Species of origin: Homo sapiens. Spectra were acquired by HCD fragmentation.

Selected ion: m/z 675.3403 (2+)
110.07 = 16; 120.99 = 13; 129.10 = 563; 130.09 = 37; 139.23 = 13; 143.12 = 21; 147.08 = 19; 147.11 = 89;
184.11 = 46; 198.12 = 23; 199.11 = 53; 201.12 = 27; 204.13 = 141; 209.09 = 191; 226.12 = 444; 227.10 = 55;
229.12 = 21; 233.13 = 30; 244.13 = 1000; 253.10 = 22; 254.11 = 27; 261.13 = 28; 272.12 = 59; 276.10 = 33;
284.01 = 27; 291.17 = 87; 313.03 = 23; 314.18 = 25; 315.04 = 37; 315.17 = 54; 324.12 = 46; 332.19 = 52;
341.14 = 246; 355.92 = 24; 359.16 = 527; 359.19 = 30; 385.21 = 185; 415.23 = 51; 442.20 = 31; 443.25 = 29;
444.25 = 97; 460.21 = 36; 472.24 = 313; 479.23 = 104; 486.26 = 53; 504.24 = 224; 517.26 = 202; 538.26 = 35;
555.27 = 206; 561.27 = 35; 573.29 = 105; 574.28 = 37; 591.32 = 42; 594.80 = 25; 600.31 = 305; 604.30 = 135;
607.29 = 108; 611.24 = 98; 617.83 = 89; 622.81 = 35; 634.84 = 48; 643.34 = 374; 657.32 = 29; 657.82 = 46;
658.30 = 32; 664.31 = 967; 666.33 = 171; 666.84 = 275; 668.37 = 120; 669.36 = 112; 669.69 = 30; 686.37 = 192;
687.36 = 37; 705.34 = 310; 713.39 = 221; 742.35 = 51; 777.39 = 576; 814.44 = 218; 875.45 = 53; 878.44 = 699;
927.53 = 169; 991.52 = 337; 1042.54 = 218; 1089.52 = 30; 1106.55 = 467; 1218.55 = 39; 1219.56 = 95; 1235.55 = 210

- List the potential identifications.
  DKDLTIGQM[Oxidation]QGK
Est. probability: 0.99

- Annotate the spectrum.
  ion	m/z
b2	244.13
y6	664.31
y8	878.44
y7	777.39
y1-H2O	129.10
b3	359.16
y10	1106.55
b2-H2O	226.12
p-CH4SO^2	643.34
y9	991.52
b4	472.24
y6-CH4SO	600.31
p-NH3^2	666.84
b3-H2O	341.14
y7-CH4SO	713.39
y8-CH4SO	814.44
b5-H2O	555.27
b6	686.37
p-H2O^2	666.33
y9-CH4SO	927.53
y2	204.13
b6-H2O	668.37
y5	607.29
b5	573.29
y4	479.23
a4	444.25
y1	147.11
y11^2	617.83
b2-NH3	227.10
y3-NH3	315.17
y3	332.19
y4-CH4SO	415.23
y1-NH3	130.09
int QM[Oxidation]	276.10
y10-NH3	1089.52
int DLTI	443.25
int DL-CO	201.12
int DL	229.12

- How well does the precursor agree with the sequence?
  Using the theoretical m/z of 675.3401, one obtains an error of +0.3 ppm.

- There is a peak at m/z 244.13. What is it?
  You are looking at b2 at m/z 244.13, which corresponds to the first 2 residues (DK), charge 1+.

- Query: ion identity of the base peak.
  m/z: 244.13 | Ion: b2 | Description: the first 2 residues (DK), charge 1+